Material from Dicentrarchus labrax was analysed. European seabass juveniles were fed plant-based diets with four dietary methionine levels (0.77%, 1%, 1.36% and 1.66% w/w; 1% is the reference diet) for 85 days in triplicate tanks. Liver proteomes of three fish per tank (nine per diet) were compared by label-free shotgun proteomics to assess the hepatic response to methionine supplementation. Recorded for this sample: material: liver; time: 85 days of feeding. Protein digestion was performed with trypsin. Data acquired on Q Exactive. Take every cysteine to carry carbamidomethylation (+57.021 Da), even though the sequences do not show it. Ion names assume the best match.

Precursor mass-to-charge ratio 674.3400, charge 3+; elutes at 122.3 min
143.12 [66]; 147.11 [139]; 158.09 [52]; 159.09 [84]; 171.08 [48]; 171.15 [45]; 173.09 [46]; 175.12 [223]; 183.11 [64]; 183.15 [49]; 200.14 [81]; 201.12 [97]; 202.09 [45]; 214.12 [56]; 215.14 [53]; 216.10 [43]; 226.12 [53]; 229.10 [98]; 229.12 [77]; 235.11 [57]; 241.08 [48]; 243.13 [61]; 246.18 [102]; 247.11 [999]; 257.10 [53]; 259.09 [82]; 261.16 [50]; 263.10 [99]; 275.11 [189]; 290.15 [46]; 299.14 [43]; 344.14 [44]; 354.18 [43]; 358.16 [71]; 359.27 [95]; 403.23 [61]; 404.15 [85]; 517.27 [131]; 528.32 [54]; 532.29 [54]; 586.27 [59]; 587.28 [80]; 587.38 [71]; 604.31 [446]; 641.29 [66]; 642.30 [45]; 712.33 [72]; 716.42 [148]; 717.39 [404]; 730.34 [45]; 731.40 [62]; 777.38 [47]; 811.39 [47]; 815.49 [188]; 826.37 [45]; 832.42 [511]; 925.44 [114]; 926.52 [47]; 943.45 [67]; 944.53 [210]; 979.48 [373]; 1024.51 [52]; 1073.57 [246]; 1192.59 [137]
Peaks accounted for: 175.12 -> y1 +R, 290.15 -> y2 +D, 403.23 -> y3 +L, 517.27 -> y4 +N, 604.31 -> y5 +S, 717.39 -> y6 +I, 832.42 -> y7 +D, 979.48 -> y8 +F, 1192.59 -> y11 +GGV, 216.10 -> b3 +GTG, 730.34 -> b9, 943.45 -> b12 +VGG, 158.09 -> y1-NH3, 587.28 -> y5-NH3, 354.18 -> b5-H2O, 641.29 -> b8-H2O, 712.33 -> b9-H2O, 811.39 -> b10-H2O, 925.44 -> b12-H2O, 1024.51 -> b13-H2O, 173.09 -> int TA, 183.11 -> int IS-H2O, 201.12 -> int IS, 214.12 -> int GGV, 229.12 -> int DI, 235.11 -> int FD-CO, 263.10 -> int FD
Likeliest peptide: GTGGVDTAAVGGVFDISNLDR
Reliability: highly likely
Precursor mass error: +5.9 ppm
Intensity explained: 47%
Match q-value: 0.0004
From protein: Creatine kinase U-type, mitochondrial (ckmt1, A0A8C4DUQ3)
Location: 387-407
Precursor neutral mass: 2019.998 Da